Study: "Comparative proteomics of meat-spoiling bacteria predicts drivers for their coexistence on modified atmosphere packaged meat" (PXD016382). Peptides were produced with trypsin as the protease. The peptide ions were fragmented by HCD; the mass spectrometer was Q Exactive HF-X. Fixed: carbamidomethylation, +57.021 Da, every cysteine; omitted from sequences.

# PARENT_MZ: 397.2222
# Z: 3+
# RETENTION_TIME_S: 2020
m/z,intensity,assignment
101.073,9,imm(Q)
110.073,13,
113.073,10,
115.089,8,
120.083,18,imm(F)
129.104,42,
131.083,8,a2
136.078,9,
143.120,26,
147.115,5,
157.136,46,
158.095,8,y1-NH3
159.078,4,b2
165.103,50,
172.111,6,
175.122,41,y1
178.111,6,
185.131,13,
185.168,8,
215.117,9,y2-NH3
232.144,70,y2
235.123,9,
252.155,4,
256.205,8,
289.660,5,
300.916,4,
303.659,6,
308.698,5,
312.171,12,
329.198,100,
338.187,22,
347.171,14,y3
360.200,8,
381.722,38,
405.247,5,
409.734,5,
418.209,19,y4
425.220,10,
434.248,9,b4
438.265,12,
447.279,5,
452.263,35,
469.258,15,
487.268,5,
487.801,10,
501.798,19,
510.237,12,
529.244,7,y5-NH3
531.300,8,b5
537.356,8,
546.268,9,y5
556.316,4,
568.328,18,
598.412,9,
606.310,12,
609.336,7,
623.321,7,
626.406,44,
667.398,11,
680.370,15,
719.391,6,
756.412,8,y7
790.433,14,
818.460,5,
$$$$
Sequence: ASKFPLQAN[Deamidated]GR
How sure: 0.99
Modified residues: deamidation on N9; Formula: C52H84N16O16; Theoretical neutral mass: 1188.6251 Da; Precursor mass error: +16.5 ppm; Intensity explained: 24%; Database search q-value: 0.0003; From protein: Dihydrolipoyl dehydrogenase (lpdA, A0A7Z8G4T7); Protein's organism: Carnobacterium divergens; Neutral mass: 1188.645 Da; Residues whose order the peaks leave open: A1-S2, K3-F4